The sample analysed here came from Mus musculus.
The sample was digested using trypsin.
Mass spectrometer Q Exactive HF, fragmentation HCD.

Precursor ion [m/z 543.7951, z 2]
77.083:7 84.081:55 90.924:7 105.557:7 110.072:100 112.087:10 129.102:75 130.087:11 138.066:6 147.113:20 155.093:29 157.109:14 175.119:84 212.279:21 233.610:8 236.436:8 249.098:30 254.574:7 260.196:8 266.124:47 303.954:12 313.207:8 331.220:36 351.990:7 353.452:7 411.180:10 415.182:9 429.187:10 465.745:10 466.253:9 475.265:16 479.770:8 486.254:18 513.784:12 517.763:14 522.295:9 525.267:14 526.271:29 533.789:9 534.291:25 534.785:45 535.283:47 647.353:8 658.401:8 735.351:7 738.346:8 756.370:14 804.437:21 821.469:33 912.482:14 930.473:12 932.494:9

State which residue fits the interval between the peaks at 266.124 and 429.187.
The gap is 163.063, which matches tyrosine (Y), residue mass 163.063.

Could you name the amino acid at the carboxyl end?
Arginine, written R.

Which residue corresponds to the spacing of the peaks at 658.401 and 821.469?
The gap amounts to 163.068; the matching residue is tyrosine (Y) at residue mass 163.063.

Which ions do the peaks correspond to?
110.072: immonium H
112.087: immonium R-NH3
157.109: y1-H2O
175.119: y1
249.098: b2-NH3
266.124: b2
331.220: y2
411.180: b3-H2O
429.187: b3
475.265: y7²⁺
534.785: p-H2O²⁺
535.283: p-NH3²⁺
658.401: y5
756.370: b6
804.437: y6-NH3
821.469: y6
932.494: y7-NH3

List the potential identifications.
HQYVVERR, 99%